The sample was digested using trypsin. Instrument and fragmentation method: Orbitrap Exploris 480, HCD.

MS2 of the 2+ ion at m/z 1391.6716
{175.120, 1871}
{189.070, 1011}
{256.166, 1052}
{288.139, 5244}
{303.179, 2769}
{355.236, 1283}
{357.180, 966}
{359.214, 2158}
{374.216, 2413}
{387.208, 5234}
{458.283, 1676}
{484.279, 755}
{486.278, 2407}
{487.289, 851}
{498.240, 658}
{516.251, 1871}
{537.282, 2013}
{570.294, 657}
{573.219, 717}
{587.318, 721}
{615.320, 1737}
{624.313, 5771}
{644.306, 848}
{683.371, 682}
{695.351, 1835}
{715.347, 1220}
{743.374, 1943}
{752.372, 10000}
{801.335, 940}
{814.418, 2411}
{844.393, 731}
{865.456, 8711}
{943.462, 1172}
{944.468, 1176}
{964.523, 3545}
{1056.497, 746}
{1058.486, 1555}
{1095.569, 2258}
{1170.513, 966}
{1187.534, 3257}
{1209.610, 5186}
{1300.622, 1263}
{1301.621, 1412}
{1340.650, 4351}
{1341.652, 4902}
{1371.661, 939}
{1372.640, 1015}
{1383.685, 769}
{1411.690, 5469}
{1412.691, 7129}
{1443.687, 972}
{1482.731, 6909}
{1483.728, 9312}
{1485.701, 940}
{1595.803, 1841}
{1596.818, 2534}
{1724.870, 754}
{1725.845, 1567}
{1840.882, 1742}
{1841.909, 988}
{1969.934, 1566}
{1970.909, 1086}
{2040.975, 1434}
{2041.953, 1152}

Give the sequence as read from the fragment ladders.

The precursor at m/z 1391.6716, charge 2+, has a neutral mass of 2781.329 Da.

The y series is read from the C-terminus and starts from water plus a proton (19.018):
y1 175.120: +156.102 = R
y? 303.179: +128.059 = a gap that fits Q, or A + G (order open)
y? 374.216: +71.037 = A
y? 537.282: +163.066 = Y
y? 624.313: +87.031 = S
y? 695.351: +71.038 = A
y? 752.372: +57.021 = G
y? 865.456: +113.084 = L/I
y? 964.523: +99.067 = V
y? 1095.569: +131.046 = M
y? 1209.610: +114.041 = N
y? 1340.650: +131.040 = M
y? 1411.690: +71.040 = A
y? 1482.731: +71.041 = A
y? 1595.803: +113.072 = L/I
The gap from the last y ion to the whole peptide (MH+) is 1186.53, which corresponds to an unassigned stretch

b ladder (N-terminus first), start = proton (1.007):
b2 189.070: +188.063 = a gap that fits G + M, or S + T (order open)
b3 288.139: +99.069 = V
b4 387.208: +99.069 = V
b5 486.278: +99.070 = V
b6 615.320: +129.042 = E
b7 743.374: +128.054 = Q
b8 814.418: +71.044 = A
b9 943.462: +129.044 = E
b10 1058.486: +115.024 = D
b11 1187.534: +129.048 = E
b12 1300.622: +113.088 = L/I
b13 1371.661: +71.039 = A

These steps get as far as [188.063]VVVEQAEDELAAMNMVLGASYA[128.059]R, leaving the gaps open. Leu and Ile weigh the same, so both are written L.

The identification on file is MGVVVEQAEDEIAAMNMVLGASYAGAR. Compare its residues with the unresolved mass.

188.063: MG, 188.062 by calculation
128.059: GA, 128.059 by calculation
The whole peptide comes to 2781.314 Da, against 2781.329 measured.

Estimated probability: 99%
Ions assigned:
- y1, 175.120
- b2, 189.070
- int GVV, 256.166
- b3, 288.139
- y3, 303.179
- int GVVV, 355.236
- int VEQ, 357.180
- a4, 359.214
- y4, 374.216
- b4, 387.208
- a5, 458.283
- b5, 486.278
- y5, 537.282
- b6, 615.320
- y6, 624.313
- y7, 695.351
- b7, 743.374
- y8, 752.372
- b8, 814.418
- y9, 865.456
- b9, 943.462
- b9 isotope, 944.468
- y10, 964.523
- b10, 1058.486
- y11, 1095.569
- b11-NH3, 1170.513
- b11, 1187.534
- y12, 1209.610
- b12, 1300.622
- b12 isotope, 1301.621
- y13, 1340.650
- y13 isotope, 1341.652
- b13, 1371.661
- y14, 1411.690
- y14 isotope, 1412.691
- y15, 1482.731
- y15 isotope, 1483.728
- y16, 1595.803
- y16 isotope, 1596.818
- y17, 1724.870